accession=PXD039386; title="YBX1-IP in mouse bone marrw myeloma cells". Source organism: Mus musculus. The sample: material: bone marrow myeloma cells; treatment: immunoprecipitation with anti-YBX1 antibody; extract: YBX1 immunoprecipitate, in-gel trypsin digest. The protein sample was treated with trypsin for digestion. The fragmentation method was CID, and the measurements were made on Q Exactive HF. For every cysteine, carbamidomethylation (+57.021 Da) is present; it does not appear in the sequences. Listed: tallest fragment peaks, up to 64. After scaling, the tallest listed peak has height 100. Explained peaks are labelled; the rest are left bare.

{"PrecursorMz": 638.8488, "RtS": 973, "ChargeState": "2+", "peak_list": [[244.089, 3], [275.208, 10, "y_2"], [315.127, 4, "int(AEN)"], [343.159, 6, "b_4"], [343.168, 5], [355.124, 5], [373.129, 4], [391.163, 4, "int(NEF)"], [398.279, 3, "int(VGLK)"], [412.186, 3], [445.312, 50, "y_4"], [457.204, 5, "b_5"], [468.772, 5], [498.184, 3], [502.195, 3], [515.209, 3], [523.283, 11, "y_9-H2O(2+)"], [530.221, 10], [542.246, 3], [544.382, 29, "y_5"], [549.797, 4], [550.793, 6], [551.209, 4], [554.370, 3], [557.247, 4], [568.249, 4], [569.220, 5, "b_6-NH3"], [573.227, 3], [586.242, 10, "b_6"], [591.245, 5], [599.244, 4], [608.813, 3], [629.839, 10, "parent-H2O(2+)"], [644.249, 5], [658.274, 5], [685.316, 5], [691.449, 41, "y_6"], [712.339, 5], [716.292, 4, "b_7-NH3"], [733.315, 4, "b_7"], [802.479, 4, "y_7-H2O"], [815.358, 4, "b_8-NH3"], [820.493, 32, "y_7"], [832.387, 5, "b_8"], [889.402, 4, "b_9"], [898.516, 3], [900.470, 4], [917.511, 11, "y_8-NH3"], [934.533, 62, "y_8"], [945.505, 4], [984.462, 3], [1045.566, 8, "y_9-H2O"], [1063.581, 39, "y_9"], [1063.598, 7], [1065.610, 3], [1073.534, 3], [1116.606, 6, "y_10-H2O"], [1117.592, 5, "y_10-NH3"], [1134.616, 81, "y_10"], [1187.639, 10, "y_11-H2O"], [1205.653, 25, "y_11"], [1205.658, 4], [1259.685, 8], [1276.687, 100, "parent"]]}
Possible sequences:
1) AAAENEFVGLKK, probability 99%
Mods: none
Precursor mass error: +0.6 ppm
Share of listed intensity explained: 80%
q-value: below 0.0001
Observed mass: 1275.683 Da